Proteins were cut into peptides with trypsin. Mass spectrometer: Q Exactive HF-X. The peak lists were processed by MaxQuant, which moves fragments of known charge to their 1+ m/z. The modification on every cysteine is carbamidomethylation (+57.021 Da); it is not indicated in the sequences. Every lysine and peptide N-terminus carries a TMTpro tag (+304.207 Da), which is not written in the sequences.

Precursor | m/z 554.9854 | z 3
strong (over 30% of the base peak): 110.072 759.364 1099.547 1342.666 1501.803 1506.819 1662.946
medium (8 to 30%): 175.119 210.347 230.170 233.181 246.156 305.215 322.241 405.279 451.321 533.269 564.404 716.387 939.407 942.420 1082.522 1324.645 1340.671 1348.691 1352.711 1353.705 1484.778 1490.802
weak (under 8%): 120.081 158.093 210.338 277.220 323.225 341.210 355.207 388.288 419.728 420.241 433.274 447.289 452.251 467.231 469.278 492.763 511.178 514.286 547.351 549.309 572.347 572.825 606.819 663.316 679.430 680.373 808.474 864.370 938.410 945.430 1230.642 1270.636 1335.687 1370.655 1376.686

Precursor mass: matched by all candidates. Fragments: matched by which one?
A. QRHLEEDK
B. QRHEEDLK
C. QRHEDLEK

B (QRHEEDLK). Matching the b and y ions to the spectrum gives 4 for A, 8 for B and 4 for C.

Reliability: 99%
Peak assignments: 110.07 -> Imm-H | 305.22 -> whole tag | 355.21 -> b3-NH3 2+ | 405.28 -> a1 | 419.73 -> b4-NH3 2+ | 433.27 -> b1 | 451.32 -> y1 | 492.76 -> b5 2+ | 511.18 -> internal HEED | 549.31 -> parent-NH3 3+ | 564.40 -> y2 | 572.35 -> b2-NH3 | 606.82 -> b7 2+ | 679.43 -> y3 | 808.47 -> y4 | 1082.52 -> b6-NH3 | 1099.55 -> b6 | 1662.95 -> parent